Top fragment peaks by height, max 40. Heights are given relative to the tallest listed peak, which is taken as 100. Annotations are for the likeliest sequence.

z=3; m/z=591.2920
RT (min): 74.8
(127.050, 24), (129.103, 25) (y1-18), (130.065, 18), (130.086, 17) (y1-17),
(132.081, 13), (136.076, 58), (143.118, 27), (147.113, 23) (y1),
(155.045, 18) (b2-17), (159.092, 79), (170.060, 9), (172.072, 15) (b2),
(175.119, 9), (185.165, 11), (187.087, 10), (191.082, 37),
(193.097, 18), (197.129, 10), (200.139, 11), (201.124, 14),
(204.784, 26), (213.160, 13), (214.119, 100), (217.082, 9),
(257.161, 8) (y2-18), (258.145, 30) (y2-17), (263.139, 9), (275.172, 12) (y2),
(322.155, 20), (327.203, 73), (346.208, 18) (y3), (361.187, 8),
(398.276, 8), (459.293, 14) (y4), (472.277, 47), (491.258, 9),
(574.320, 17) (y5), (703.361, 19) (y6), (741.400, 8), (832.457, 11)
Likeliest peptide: GNNSAHLFDLEDLAQK [fairly confident, 90%]
Modified residues: none; Elemental formula: C76H118N22O27; Theoretical neutral mass: 1770.8537 Da; Mass error: +0.3 ppm; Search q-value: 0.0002; Order not shown by the fragments: G1-N2, N3-L10

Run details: Proteolytic enzyme: trypsin. Tandem mass spectra were obtained on Q Exactive.